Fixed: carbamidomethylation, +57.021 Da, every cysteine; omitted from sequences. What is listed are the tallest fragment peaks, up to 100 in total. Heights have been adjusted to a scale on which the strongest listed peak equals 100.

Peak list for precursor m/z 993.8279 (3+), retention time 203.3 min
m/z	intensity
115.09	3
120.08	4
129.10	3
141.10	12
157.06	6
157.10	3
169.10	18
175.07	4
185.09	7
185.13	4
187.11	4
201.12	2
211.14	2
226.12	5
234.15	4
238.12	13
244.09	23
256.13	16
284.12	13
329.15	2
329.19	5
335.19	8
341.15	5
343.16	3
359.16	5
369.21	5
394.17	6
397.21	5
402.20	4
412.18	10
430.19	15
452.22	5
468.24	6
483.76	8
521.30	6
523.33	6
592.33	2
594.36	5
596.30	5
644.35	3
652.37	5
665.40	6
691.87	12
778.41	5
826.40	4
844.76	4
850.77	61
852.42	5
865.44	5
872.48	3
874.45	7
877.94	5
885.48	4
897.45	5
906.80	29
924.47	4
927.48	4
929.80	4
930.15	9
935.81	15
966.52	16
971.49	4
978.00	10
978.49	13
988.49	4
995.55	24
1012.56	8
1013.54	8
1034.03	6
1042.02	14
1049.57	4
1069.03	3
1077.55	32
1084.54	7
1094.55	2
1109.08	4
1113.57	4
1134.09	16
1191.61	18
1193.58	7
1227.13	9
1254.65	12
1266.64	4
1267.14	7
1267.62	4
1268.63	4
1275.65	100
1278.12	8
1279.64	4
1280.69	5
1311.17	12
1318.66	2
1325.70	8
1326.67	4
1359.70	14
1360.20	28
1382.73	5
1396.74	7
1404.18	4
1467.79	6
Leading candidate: SSSPAPADIAQTVQEDLRTFSWASVTSK (prob. 0.99)
Elemental formula: C129H203N35O46; Theoretical neutral mass: 2978.4621 Da; Mass error: -0.1 ppm; Share of listed intensity explained: 64%; Species: Homo sapiens; Measured neutral mass: 2978.462 Da; Order not fixed by the main ion series: Q14-D16, L17-R18, T19-F20, S24-V25, S27-K28
Matched peaks:
m/z 1275.65: y23²⁺
m/z 1077.55: y19²⁺
m/z 906.80: y25³⁺
m/z 1360.20: y25²⁺+i
m/z 244.09: b3-H2O
m/z 1191.61: y21²⁺
m/z 169.10: int PA
m/z 256.13: int SPA
m/z 1134.09: y20²⁺
m/z 430.19: b5
m/z 935.81: y26³⁺
m/z 1359.70: y25²⁺
m/z 1042.02: y18²⁺
m/z 978.49: y17²⁺+i
m/z 238.12: int SPA-H2O
m/z 284.12: int PAD
m/z 141.10: int PA-CO
m/z 1311.17: y24²⁺
m/z 691.87: y12²⁺
m/z 412.18: b5-H2O
m/z 978.00: y17²⁺
m/z 1227.13: y22²⁺
m/z 335.19: y3
m/z 1267.14: y23-NH3²⁺
m/z 185.09: int SP
m/z 157.06: b2-H2O
m/z 521.30: y5
m/z 468.24: int PADIA
m/z 341.15: b4-H2O
m/z 397.21: int PADI
m/z 1382.73: y12
m/z 877.94: y15²⁺
m/z 452.22: int PAPAD
m/z 865.44: y8
m/z 596.30: int PADIAQ
m/z 359.16: b4
m/z 778.41: y7
m/z 897.45: b10
m/z 185.13: int IA
m/z 927.48: y16²⁺
m/z 1113.57: y10
m/z 120.08: immonium F
m/z 1266.64: y23-H2O²⁺
m/z 175.07: b2
m/z 402.20: a5
m/z 234.15: y2
m/z 826.40: b9
m/z 187.11: int SV
m/z 1069.03: y19-NH3²⁺
m/z 157.10: int SP-CO
m/z 129.10: y1-H2O
m/z 343.16: int SSPA
m/z 201.12: int TV
m/z 592.33: y6

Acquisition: The biological source of the sample is Homo sapiens. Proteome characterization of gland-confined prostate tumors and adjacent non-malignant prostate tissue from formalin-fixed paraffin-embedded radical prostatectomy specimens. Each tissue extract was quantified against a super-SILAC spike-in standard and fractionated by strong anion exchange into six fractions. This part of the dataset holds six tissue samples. Recorded for this sample: material: FFPE prostate tissue; extract: whole cell protein extract; method: super-SILAC spike-in, SAX fractionation, Q Exactive. The proteins were cleaved with trypsin. Ion dissociation was performed by HCD.